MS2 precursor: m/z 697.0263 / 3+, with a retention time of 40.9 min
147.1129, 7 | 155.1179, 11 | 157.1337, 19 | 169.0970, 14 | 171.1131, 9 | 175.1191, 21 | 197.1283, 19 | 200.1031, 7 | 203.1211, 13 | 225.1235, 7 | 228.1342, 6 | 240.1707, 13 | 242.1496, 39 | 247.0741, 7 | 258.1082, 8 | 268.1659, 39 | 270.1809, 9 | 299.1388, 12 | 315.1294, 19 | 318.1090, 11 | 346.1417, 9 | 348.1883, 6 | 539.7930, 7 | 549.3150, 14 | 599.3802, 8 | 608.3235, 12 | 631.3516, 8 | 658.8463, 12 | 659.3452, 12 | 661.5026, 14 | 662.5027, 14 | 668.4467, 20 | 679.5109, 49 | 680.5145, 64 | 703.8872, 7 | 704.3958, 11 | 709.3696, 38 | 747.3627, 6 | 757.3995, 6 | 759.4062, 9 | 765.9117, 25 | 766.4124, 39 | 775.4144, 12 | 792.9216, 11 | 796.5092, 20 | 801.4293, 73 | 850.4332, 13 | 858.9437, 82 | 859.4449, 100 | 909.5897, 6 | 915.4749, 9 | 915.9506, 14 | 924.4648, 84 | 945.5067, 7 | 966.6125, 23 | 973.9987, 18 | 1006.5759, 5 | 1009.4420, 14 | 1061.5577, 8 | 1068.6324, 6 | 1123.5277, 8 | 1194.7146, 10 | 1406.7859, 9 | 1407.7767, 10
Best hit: AAVMDALTTHFRPEFINR (firm)
Formula: C93H145N27O26S; Monoisotopic mass: 2088.0575 Da; Share of listed intensity explained: 56%; Cleavages seen: 12 of 17; Measured neutral mass: 2088.057 Da; Order not fixed by the main ion series: F11-R12, P13-E14, F15-N17
Ion assignments: y1 at 175.1191, y4 at 549.3150, y6 at 775.4144, y8^2+ at 539.7930, y9^2+ at 608.3235, y10^2+ at 658.8463, y11^2+ at 709.3696, y12^2+ at 765.9117, y13^2+ at 801.4293, y14^2+ at 858.9437, y15^2+ at 924.4648, y16^2+ at 973.9987, b3 at 242.1496, y6-H2O at 757.3995, y8-NH3 at 1061.5577, y13-NH3^2+ at 792.9216, y14-NH3^2+ at 850.4332, y15-NH3^2+ at 915.9506, internal AV at 171.1131, internal IN at 228.1342, internal MD at 247.0741, internal MDA at 318.1090, internal VMD at 346.1417, y10^2+ iso1 at 659.3452, y12^2+ iso1 at 766.4124, y14^2+ iso1 at 859.4449
Probable co-eluting peptide: AQDLGIQPLAVIR, 2+, precursor 697.41. Ions: b2 at 200.1031, b3 at 315.1294, y6 at 668.4467, y7 at 796.5092, y8 at 909.5897, y9 at 966.6125, y11 at 1194.7146

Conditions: Cleavage enzyme: trypsin. Run on Q Exactive.